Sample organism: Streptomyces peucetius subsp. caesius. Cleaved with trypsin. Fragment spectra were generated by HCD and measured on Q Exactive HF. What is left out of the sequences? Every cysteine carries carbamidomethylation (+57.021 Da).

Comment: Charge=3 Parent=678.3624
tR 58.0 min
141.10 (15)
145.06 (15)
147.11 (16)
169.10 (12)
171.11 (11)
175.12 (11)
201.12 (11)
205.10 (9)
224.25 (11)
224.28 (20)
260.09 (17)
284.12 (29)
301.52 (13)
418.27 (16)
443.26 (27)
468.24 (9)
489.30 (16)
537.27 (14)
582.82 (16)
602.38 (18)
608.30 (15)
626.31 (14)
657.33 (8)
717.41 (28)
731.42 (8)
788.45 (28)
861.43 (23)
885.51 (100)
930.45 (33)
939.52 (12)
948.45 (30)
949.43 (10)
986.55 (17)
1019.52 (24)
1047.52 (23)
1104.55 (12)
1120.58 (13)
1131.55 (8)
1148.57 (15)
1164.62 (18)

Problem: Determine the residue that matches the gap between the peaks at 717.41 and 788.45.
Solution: The peaks are 71.04 apart, matching alanine (A) with residue mass 71.04.

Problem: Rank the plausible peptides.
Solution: SGDAGRLFGSVTPADIASAIK, 0.99

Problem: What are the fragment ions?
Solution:
mz,ion
141.10,int. PA-CO
145.06,b2
147.11,y1
169.10,int. PA
201.12,y4-NH3^2+
205.10,int. FG
260.09,b3
284.12,int. PAD
418.27,y4
443.26,y9^2+
468.24,int. PADIA
489.30,y5
602.38,y6
657.33,b7
717.41,y7
788.45,y8
861.43,b9
885.51,y9
930.45,b10-H2O
948.45,b10
986.55,y10
1019.52,a11
1047.52,b11
1120.58,a12
1131.55,b12-NH3
1148.57,b12

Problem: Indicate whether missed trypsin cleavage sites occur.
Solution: 1, located after R6.